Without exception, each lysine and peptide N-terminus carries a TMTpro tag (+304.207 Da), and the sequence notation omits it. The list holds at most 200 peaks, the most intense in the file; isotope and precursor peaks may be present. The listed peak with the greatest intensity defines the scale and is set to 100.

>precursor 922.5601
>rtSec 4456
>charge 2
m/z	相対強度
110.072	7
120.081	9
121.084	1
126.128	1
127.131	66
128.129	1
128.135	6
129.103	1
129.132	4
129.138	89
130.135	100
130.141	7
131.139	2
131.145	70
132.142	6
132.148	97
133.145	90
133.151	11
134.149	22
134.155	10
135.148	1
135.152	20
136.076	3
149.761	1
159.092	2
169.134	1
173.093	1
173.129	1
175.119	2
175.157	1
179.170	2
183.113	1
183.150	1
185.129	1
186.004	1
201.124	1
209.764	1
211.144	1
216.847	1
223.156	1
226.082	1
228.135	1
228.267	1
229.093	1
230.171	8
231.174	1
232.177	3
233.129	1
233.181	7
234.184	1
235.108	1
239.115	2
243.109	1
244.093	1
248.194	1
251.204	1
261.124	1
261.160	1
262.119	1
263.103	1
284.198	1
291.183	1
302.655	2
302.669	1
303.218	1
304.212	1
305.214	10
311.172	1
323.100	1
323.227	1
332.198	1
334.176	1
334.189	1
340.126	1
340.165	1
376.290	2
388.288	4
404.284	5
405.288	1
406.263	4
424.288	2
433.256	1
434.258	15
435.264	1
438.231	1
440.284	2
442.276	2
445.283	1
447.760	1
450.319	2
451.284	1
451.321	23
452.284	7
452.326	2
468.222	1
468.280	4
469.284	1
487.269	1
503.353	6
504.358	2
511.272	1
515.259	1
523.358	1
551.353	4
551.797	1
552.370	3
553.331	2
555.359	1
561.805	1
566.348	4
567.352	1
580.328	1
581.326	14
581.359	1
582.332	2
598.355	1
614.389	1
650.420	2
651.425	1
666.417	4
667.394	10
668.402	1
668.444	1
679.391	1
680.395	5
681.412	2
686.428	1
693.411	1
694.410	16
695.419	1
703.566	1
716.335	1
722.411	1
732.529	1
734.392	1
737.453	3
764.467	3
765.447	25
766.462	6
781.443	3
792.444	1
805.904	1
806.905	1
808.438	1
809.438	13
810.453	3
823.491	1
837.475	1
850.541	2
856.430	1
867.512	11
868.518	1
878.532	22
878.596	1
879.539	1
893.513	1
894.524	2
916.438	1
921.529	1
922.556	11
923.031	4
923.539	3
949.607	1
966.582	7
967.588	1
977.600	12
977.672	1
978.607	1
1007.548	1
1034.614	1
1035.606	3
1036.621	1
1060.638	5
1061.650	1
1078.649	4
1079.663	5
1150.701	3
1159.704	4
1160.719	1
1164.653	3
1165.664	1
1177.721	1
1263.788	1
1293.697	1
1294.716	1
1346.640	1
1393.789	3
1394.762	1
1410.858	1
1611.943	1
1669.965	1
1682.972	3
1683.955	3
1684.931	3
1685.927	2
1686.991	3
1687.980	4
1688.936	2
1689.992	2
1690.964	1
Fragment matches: 120.081 = imm. F | 121.084 = imm. F 13C | 126.128 = reporter ion | 127.131 = reporter ion | 128.129 = reporter ion | 128.135 = reporter ion | 129.132 = reporter ion | 129.138 = reporter ion | 130.135 = reporter ion | 130.141 = reporter ion | 131.139 = reporter ion | 131.145 = reporter ion | 132.142 = reporter ion | 132.148 = reporter ion | 133.145 = reporter ion | 133.151 = reporter ion | 134.149 = reporter ion | 134.155 = reporter ion | 135.148 = reporter ion | 135.152 = reporter ion | 173.129 = internal-VT-CO | 183.113 = internal-VT-H2O | 185.129 = internal-LA | 201.124 = internal-VT | 261.160 = internal-FL | 284.198 = internal-ALV | 305.214 = whole tag | 332.198 = internal-FLA | 406.263 = a1 | 434.258 = b1 | 435.264 = b1 13C | 445.283 = internal-FLAL | 451.321 = y1 | 452.326 = y1 13C | 553.331 = a2 | 566.348 = y2 | 567.352 = y2 13C | 581.326 = b2 | 582.332 = b2 13C | 666.417 = a3 | 667.394 = y3 | 668.402 = y3 13C | 694.410 = b3 | 695.419 = b3 13C | 737.453 = a4 | 765.447 = b4 | 766.462 = y4 | 850.541 = a5 | 867.512 = y5 | 868.518 = y5 13C | 878.532 = b5 | 879.539 = b5 13C | 922.556 = prec++ | 949.607 = a6 | 966.582 = y6 | 967.588 = y6 13C | 977.600 = b6 | 978.607 = b6 13C | 1060.638 = b7-H2O | 1061.650 = b7-H2O 13C | 1078.649 = b7 | 1079.663 = y7 | 1150.701 = y8 | 1159.704 = b8-H2O | 1177.721 = b8 | 1263.788 = y9 | 1393.789 = b10 | 1410.858 = y10
Putative peptide: EFLALVTVTDK [99%]
Mods: only the fixed ones
Formula: C73[13C]14H144N14[15N]4O24
Calculated monoisotopic mass: 1843.0952 Da
Precursor error: +5.7 ppm
Intensity explained: 80%
Bond coverage: 10 of 10
Protein: PNMA family member 8B (Pnma8b, G3X9N3)
Position in protein: 247-257
Protein's organism: Mus musculus
Order not shown by the fragments: none

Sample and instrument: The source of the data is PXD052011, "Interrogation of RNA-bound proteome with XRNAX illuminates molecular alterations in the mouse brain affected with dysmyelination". Organism(s): Mus musculus. Sample details: material: whole brain. Enzyme: trypsin. Acquisition: HCD on Q Exactive HF-X.